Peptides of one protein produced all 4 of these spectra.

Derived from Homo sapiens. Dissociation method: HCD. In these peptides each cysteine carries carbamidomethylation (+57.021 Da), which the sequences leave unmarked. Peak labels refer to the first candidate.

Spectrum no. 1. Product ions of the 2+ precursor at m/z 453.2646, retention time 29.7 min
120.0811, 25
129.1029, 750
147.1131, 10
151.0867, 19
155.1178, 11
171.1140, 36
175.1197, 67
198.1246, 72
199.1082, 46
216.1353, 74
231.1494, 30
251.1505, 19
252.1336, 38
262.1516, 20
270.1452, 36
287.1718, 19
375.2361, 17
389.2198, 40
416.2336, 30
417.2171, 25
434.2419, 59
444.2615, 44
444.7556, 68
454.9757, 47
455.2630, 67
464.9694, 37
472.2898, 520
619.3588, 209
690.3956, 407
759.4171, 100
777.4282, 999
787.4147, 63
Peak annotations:
175.1197,y1 +R
262.1516,y2 +S
375.2361,y3 +L
472.2898,y4 +P
619.3588,y5 +F
690.3956,y6 +A
777.4282,y7 +S
389.2198,y7++
216.1353,b2 +KS
287.1718,b3 +A
434.2419,b4 +F
455.2630,y4-NH3
759.4171,y7-H2O
198.1246,b2-H2O
199.1082,b2-NH3
270.1452,b3-NH3
416.2336,b4-H2O
417.2171,b4-NH3
444.2615,prec-H2O++
444.7556,prec-NH3++
120.0811,F immonium
ID: KSAFPLSR, 99%

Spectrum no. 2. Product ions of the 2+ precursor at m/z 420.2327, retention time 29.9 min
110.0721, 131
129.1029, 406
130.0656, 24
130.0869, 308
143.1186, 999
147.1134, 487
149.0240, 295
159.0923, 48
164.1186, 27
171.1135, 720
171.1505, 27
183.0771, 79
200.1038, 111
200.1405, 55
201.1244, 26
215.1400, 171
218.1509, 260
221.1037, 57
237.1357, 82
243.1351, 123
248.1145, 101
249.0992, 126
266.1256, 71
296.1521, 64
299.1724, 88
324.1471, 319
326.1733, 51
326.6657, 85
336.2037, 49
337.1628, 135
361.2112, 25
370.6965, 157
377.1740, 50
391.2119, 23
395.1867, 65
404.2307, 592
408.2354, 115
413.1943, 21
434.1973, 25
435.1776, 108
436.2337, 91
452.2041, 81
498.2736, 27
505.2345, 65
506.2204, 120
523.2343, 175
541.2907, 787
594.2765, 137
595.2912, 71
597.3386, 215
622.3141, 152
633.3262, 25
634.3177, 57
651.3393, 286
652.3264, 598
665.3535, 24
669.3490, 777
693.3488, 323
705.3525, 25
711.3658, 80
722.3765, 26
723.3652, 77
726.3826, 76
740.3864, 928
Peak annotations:
147.1134,y1 +K
218.1509,y2 +A
404.2307,y3 +W
541.2907,y4 +H
669.3490,y5 +Q
740.3864,y6 +A
370.6965,y6++
171.1135,b2 +VA
299.1724,b3 +Q
436.2337,b4 +H
622.3141,b5 +W
693.3488,b6 +A
129.1029,y1-H2O
130.0869,y1-NH3
200.1405,y2-H2O
201.1244,y2-NH3
652.3264,y5-NH3
326.6657,y5-NH3++
723.3652,y6-NH3
143.1186,a2
408.2354,a4
665.3535,a6
200.1038,AQ internal
266.1256,QH internal
296.1521,HW-CO internal
324.1471,HW internal
337.1628,AQH internal
395.1867,HWA internal
452.2041,QHW internal
110.0721,H immonium
159.0923,W immonium
ID: VAQHWAK, 99%

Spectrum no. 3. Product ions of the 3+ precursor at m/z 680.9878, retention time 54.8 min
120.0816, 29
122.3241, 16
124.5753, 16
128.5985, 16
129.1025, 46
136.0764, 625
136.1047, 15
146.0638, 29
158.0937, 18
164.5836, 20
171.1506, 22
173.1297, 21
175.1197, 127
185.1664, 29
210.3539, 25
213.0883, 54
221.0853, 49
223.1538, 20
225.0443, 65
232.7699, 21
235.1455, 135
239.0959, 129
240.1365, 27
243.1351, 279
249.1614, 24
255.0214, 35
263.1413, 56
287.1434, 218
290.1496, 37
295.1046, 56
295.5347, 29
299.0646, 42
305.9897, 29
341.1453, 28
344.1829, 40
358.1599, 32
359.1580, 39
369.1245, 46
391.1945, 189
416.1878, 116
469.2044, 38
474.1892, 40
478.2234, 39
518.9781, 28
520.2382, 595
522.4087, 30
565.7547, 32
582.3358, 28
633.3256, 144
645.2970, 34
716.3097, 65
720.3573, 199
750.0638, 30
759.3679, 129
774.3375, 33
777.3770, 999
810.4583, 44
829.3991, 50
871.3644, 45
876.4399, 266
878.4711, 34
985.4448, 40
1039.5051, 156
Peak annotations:
175.1197,y1 +R
290.1496,y2 +D
391.1945,y3 +T
520.2382,y4 +E
633.3256,y5 +I
720.3573,y6 +S
777.3770,y7 +G
876.4399,y8 +V
1039.5051,y9 +Y
287.1434,b2 +[Acetyl]-MI
416.1878,b3 +E
645.2970,b5 +TQ
774.3375,b6 +E
158.0937,y1-NH3
759.3679,y7-H2O
871.3644,b7-H2O
146.0638,a1
235.1455,YV-CO internal
243.1351,IE internal
263.1413,YV internal
341.1453,ETQ-H2O internal
344.1829,IET internal
358.1599,EDI internal
359.1580,ETQ internal
136.0764,Y immonium
ID: [Acetyl]-MIETQEDIYVGSIETDR, 99%

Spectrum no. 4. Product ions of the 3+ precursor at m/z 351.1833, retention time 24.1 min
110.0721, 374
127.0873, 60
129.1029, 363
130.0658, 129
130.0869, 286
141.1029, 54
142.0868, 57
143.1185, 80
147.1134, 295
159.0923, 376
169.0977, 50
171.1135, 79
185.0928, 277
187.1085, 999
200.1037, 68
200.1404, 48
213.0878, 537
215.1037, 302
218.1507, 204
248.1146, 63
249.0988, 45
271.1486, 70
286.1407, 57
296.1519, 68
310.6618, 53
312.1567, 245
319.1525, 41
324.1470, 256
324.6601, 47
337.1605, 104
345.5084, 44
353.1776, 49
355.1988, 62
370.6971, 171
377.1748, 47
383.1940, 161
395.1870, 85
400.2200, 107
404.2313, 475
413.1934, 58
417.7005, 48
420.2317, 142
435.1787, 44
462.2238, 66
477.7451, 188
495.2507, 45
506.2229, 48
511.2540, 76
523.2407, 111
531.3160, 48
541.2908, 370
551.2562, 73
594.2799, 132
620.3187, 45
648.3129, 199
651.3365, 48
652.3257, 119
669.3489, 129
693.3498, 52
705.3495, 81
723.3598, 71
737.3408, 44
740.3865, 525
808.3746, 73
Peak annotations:
147.1134,y1 +K
218.1507,y2 +A
404.2313,y3 +W
541.2908,y4 +H
271.1486,y4++
669.3489,y5 +Q
740.3865,y6 +A
370.6971,y6++
420.2317,y7++ +V
477.7451,y8++ +D
213.0878,b2 +PD
312.1567,b3 +V
383.1940,b4 +A
511.2540,b5 +Q
648.3129,b6 +H
324.6601,b6++
417.7005,b7++ +W
129.1029,y1-H2O
130.0869,y1-NH3
200.1404,y2-H2O
652.3257,y5-NH3
723.3598,y6-NH3
185.0928,a2
355.1988,a4
620.3187,a6
345.5084,prec-NH3+++
143.1185,VA-CO internal
171.1135,VA internal
187.1085,DV-CO internal
200.1037,AQ internal
215.1037,DV internal
286.1407,DVA internal
296.1519,HW-CO internal
324.1470,HW internal
337.1605,AQH internal
395.1870,HWA internal
523.2407,AQHW internal
110.0721,H immonium
159.0923,W immonium
ID: PDVAQHWAK, 99%

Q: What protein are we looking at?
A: NF-kappa-B inhibitor-interacting Ras-like protein 2 (NKIRAS2, Q9NYR9).

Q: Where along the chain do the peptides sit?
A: MIETQEDIYVGSIETDR (35-51), PDVAQHWAK (132-140), VAQHWAK (134-140), KSAFPLSR (174-181).

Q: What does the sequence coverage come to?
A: They account for 34 of the protein's 191 residues (18%).